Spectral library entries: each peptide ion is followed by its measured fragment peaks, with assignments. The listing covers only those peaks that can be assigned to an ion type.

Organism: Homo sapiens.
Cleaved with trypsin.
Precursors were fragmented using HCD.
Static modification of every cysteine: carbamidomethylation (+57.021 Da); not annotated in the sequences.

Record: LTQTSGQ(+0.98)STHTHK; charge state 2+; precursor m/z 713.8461
101.071 | 455 <imm. Q>; 110.071 | 81 <imm. H>
129.102 | 73 <y1-H2O>; 147.112 | 76 <y1>
171.075 | 46 <internal-TS-H2O>; 187.070 | 48 <internal-GQ(+0.98)>
187.143 | 338 <a2>; 189.086 | 59 <internal-TS>
197.128 | 275 <b2-H2O>; 202.118 | 83 <internal-TQ-CO>
212.102 | 175 <internal-TQ-H2O>; 215.138 | 190 <b2>
230.113 | 394 <internal-TQ>; 239.113 | 69 <internal-TH>
274.101 | 40 <internal-SGQ(+0.98)>; 300.118 | 100 <internal-Q(+0.98)ST-H2O>
313.150 | 61 <internal-TQT-H2O>; 318.128 | 63 <internal-Q(+0.98)ST>
325.186 | 235 <b3-H2O>; 331.160 | 58 <internal-TQT>
343.195 | 48 <b3>; 426.231 | 47 <b4-H2O>
444.242 | 39 <b4>; 492.227 | 67 <y9^2>
533.746 | 49 <y10-H2O^2>; 597.775 | 312 <y11-H2O^2>
598.269 | 350 <y11-NH3^2>; 648.301 | 97 <y12-H2O^2>
657.305 | 93 <y12^2>; 692.344 | 53 <y6-H2O>
704.841 | 86 <prec-H2O^2>; 710.353 | 329 <y6>
821.381 | 40 <y7-H2O>; 839.395 | 114 <y7>
878.409 | 77 <y8-H2O>; 896.417 | 531 <y8>
965.438 | 167 <y9-H2O>; 983.448 | 865 <y9>
1066.484 | 186 <y10-H2O>; 1084.495 | 1000 <y10>
1194.538 | 90 <y11-H2O>; 1195.527 | 237 <y11-NH3>
1212.554 | 130 <y11>; 1313.600 | 57 <y12>
Posterior probability: 0.98